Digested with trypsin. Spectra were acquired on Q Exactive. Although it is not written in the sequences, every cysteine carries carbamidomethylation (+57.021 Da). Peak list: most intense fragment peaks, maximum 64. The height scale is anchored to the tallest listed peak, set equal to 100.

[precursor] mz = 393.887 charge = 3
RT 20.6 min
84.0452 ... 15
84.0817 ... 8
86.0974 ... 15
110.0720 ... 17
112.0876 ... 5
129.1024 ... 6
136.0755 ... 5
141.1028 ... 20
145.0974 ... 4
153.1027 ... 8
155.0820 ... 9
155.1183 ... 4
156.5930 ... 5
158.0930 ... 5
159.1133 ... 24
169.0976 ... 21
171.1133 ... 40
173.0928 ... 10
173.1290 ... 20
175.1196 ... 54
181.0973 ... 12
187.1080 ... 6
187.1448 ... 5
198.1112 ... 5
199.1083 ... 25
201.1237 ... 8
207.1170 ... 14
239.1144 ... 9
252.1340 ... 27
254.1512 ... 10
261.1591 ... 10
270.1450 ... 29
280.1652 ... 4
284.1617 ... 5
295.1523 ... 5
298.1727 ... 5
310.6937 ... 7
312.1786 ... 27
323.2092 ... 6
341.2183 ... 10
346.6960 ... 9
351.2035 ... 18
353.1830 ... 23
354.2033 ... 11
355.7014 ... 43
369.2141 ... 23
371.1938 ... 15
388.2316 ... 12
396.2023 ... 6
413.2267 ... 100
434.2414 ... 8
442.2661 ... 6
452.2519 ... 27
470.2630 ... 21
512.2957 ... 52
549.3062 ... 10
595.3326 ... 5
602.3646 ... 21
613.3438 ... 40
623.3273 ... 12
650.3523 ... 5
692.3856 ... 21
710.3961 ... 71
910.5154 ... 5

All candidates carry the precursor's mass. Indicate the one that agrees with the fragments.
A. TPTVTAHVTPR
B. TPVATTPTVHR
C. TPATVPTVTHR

It is C, TPATVPTVTHR.

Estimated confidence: very likely
Labelled peaks: 110.0720 [imm H]; 112.0876 [imm R-NH3]; 141.1028 [internal PA-CO]; 145.0974 [internal AT-CO]; 155.0820 [internal AT-H2O]; 156.5930 [y2 2+]; 158.0930 [y1-NH3]; 169.0976 [internal PA]; 171.1133 [a2]; 173.0928 [internal AT]; 173.1290 [internal TV-CO]; 175.1196 [y1]; 181.0973 [b2-H2O]; 198.1112 [y3-H2O 2+]; 199.1083 [b2]; 201.1237 [internal TV]; 207.1170 [y3 2+]; 239.1144 [internal TH]; 252.1340 [b3-H2O]; 270.1450 [b3]; 295.1523 [y2-NH3]; 298.1727 [y5-H2O 2+]; 312.1786 [y2]; 346.6960 [y6-H2O 2+]; 353.1830 [b4-H2O]; 355.7014 [y6 2+]; 369.2141 [internal PATV]; 371.1938 [b4]; 396.2023 [y3-NH3]; 413.2267 [y3]; 442.2661 [a5]; 452.2519 [b5-H2O]; 470.2630 [b5]; 512.2957 [y4]; 549.3062 [b6-H2O]; 595.3326 [y5-H2O]; 613.3438 [y5]; 650.3523 [b7-H2O]; 692.3856 [y6-H2O]; 710.3961 [y6]; 910.5154 [y8]